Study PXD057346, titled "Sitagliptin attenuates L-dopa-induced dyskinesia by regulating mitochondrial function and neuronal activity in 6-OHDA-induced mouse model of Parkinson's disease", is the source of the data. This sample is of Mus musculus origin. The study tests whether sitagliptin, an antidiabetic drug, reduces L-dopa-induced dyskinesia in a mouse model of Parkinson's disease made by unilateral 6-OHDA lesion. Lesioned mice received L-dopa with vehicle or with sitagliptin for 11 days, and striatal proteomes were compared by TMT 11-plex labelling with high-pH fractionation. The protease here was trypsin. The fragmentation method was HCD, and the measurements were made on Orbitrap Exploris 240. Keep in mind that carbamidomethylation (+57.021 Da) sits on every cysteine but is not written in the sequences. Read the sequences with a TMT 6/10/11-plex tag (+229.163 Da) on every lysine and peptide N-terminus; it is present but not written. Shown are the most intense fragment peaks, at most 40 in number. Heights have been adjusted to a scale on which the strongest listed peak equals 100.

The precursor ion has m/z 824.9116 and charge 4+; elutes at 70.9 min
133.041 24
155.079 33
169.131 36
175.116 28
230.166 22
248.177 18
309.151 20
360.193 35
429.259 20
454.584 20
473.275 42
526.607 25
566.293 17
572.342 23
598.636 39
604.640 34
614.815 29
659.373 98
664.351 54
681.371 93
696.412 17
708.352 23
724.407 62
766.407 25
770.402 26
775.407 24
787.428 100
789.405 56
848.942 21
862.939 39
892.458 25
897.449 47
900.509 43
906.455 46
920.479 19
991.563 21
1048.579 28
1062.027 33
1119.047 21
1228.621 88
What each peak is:
y1: 175.116
y3: 360.193
y4: 473.275
y5: 572.342
y6: 659.373
y7: 787.428
y8: 900.509
b3: 664.351
b7²⁺: 681.371
b7³⁺: 454.584
b9²⁺: 789.405
b9³⁺: 526.607
b10²⁺: 862.939
b11²⁺: 906.455
b11³⁺: 604.640
b14²⁺: 1062.027
b14³⁺: 708.352
b15²⁺: 1119.047
y7-NH3: 770.402
b11-H2O²⁺: 897.449
immonium C(cam): 133.041
tag ion: 230.166
Leading candidate: RYDKPQDSEFSPVDNCLQSVLGQR, near certain, 99%
Elemental formula: C136[13C]8H228N38[15N]2O46S; Error: -14.8 ppm; Bonds covered: 14 of 23; Species: Mus musculus; Order not shown by the fragments: R1-D3, K4-D7, S8-E9, P12-D14, G22-Q23